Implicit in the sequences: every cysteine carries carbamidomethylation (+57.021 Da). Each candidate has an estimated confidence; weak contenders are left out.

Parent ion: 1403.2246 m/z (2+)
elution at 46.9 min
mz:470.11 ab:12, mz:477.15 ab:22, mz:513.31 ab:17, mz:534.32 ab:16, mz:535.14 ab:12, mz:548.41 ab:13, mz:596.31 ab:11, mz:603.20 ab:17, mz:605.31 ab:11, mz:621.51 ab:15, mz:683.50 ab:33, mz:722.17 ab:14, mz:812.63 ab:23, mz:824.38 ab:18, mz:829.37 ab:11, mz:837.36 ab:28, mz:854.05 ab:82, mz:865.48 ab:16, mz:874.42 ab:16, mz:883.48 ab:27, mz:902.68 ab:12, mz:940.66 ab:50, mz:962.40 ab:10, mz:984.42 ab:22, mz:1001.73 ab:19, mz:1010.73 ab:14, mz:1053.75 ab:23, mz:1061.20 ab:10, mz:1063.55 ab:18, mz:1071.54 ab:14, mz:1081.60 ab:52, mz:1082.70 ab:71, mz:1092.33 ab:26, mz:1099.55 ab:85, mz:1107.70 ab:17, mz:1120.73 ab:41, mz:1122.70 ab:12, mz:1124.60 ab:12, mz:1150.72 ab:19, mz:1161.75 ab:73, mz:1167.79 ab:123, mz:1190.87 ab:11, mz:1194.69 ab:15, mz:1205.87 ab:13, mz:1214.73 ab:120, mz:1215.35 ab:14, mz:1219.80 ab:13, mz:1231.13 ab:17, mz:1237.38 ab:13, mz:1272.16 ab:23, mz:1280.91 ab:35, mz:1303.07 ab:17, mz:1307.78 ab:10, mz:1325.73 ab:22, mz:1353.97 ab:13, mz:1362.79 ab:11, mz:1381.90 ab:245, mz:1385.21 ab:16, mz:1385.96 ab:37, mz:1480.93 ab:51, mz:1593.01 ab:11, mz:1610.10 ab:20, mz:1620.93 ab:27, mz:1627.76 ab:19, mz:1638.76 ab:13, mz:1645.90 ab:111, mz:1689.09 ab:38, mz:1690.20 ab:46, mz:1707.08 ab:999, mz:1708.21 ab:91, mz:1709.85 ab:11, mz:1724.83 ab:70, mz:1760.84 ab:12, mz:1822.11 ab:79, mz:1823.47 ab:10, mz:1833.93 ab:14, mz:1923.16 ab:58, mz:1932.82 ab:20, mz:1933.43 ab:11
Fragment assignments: 1707.08: y_15; 1381.90: y_12; 1167.79: y_10; 1214.73: y_22^2; 1708.21: y_15 13C; 1099.55: b_10; 854.05: y_15^2; 1822.11: y_16; 1724.83: a_16; 1923.16: y_17; 1081.60: b_10-H2O; 1480.93: y_13; 940.66: y_8; 1120.73: y_20^2; 1689.09: y_15-H2O; 1280.91: y_11; 683.50: y_6; 1620.93: b_15-H2O; 883.48: b_8; 1092.33: y_19^2; 1272.16: y_23^2; 812.63: y_7; 1053.75: y_9; 984.42: b_9; 1325.73: b_12; 1610.10: y_14
Peptide call: VYDTSGPYTDPEVTINIQEGLKPLR - near certain, 99%
Modified residues: none
Chemical formula: C125H197N31O42
Monoisotopic mass: 2804.4232 Da
Bond coverage: 16 of 24

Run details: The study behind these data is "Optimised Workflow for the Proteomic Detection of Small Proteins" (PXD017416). Organism(s): Bacillus subtilis subsp. subtilis str. 168. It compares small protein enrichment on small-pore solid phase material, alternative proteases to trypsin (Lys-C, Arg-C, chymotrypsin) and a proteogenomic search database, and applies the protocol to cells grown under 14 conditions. Sample details: strain: 168 trp+; material: cells (intracellular proteins); extract: Arg-C digest; method: LTQ Orbitrap Elite, CID. The digestion used trypsin. Fragmentation type: CID. Expect fragment mass errors of up to 0.5 m/z.